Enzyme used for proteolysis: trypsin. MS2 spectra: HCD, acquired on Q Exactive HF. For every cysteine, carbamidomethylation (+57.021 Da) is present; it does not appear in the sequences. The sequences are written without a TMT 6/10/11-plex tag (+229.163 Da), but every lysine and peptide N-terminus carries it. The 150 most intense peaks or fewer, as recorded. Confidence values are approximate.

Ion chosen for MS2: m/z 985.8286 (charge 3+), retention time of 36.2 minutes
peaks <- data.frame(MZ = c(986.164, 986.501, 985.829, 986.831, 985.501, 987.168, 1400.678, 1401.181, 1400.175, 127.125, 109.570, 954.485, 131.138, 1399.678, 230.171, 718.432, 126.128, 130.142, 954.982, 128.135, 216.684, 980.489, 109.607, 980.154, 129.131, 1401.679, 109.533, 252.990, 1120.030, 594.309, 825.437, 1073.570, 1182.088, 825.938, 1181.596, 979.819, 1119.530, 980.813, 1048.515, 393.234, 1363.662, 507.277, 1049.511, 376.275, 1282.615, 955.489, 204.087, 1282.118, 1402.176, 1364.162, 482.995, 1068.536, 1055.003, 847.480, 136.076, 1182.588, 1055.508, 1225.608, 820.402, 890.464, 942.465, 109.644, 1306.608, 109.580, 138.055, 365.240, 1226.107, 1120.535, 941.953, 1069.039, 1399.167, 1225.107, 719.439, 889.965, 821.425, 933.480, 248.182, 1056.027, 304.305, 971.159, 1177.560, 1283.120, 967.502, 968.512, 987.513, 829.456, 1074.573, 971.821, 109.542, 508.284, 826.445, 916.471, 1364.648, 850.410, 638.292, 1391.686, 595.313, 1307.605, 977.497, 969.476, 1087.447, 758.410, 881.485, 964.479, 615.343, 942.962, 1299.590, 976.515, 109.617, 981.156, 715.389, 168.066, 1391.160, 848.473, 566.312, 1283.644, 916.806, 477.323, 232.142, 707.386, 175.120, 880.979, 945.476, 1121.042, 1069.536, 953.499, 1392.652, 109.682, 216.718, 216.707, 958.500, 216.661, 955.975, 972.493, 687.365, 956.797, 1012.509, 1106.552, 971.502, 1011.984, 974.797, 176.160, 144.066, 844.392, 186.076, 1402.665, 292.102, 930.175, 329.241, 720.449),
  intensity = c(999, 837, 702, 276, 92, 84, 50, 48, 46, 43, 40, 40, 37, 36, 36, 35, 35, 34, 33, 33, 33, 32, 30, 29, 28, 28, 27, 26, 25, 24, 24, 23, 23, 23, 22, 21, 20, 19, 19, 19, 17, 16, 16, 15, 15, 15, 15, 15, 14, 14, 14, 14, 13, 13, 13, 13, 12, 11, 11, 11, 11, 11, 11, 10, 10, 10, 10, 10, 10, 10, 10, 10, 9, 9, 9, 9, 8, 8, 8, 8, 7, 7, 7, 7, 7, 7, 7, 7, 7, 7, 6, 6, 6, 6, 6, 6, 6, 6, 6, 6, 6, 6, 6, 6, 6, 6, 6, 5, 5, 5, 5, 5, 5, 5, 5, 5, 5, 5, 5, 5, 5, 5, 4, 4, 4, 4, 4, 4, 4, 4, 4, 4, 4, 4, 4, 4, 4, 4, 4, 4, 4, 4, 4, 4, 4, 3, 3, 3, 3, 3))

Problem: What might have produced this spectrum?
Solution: {"YNSPELDEEGYSIRPEEPGSTK": 0.99}

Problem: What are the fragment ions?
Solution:
126.128: reporter ion
127.125: reporter ion
128.135: reporter ion
129.131: reporter ion
130.142: reporter ion
131.138: reporter ion
136.076: Imm-Y
230.171: cleaved tag
365.240: a1
376.275: y1
393.234: b1
477.323: y2
507.277: b2
508.284: b2 M+1
566.312: a3
594.309: b3
595.313: b3 M+1
615.343: y9 2+
715.389: y11 2+
718.432: y5
719.439: y5 M+1
820.402: b5
825.437: y13 2+
825.938: y13 2+ M+1
826.445: y13 2+ M+2
829.456: y6-H2O
847.480: y6
889.965: y14 2+
890.464: y14 2+ M+1
916.471: b6-NH3
933.480: b6
941.953: b14 2+
945.476: y15-H2O 2+
954.485: y15 2+
954.982: y15 2+ M+1
955.489: y15 2+ M+2
958.500: y7-H2O
976.515: y7
979.819: precursor-H2O 3+
980.154: precursor-H2O 3+ M+1
980.489: precursor-H2O 3+ M+2
985.829: precursor 3+
986.164: precursor 3+ M+1
986.501: precursor 3+ M+2
986.831: precursor 3+ M+3
1011.984: y16 2+
1048.515: b7
1049.511: b7 M+1
1055.003: b16 2+
1055.508: b16 2+ M+1
1068.536: y17 2+
1069.039: y17 2+ M+1
1069.536: y17 2+ M+2
1073.570: y8
1074.573: y8 M+1
1119.530: b17 2+
1120.030: b17 2+ M+1
1120.535: b17 2+ M+2
1121.042: b17 2+ M+3
1177.560: b8
1181.596: y19 2+
1182.088: y19 2+ M+1
1182.588: y19 2+ M+2
1225.107: y20 2+
1225.608: y20 2+ M+1
1226.107: y20 2+ M+2
1282.118: y21 2+
1282.615: y21 2+ M+1
1283.120: y21 2+ M+2
1306.608: b9
1307.605: b9 M+1

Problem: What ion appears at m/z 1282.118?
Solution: The ion y21 2+ accounts for m/z 1282.118: the last 21 residues (NSPELDEEGYSIRPEEPGSTK), charge 2+.